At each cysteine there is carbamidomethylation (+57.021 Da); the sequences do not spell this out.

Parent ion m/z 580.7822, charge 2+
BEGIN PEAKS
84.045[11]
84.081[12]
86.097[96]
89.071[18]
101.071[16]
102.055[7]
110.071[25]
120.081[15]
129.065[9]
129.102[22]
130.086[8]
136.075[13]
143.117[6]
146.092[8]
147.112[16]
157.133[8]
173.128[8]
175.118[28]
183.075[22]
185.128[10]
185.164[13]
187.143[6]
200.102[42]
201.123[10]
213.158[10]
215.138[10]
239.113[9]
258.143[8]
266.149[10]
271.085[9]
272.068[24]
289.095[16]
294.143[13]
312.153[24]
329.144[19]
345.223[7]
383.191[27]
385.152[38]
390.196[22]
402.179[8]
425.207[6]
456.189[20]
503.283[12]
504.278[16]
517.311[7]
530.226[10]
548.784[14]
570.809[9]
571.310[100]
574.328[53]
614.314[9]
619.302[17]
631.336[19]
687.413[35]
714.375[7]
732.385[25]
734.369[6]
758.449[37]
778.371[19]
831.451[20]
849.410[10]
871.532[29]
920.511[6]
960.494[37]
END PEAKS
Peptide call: (-17.03)-QSLAM(+15.99)QLNEK (prob. 99%)
Theoretical neutral mass: 1159.5543 Da; Precursor error: -3.9 ppm; Matched intensity: 32%; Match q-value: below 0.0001; Stretches of unproven order: Q1-L3, N8-E9
Explained peaks:
147.112 → y1
390.196 → y3
503.283 → y4
631.336 → y5
778.371 → y6
849.410 → y7
425.207 → y7(2+)
312.153 → b3
383.191 → b4
530.226 → b5
129.102 → y1-H2O
130.086 → y1-NH3
258.143 → y2-H2O
614.314 → y5-NH3
714.375 → y6-CH4SO
294.143 → b3-H2O
84.045 → a1
548.784 → prec-CH4SO(2+)
84.081 → Imm-K-NH3
86.097 → Imm-L/I
101.071 → Imm-Q
102.055 → Imm-E

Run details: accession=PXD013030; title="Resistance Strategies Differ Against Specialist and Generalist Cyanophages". Sample conditions: organism: Synechococcus; treatment: cyanophage infection. Digestion of the proteins employed trypsin. Instrument: Q Exactive; fragmentation: HCD.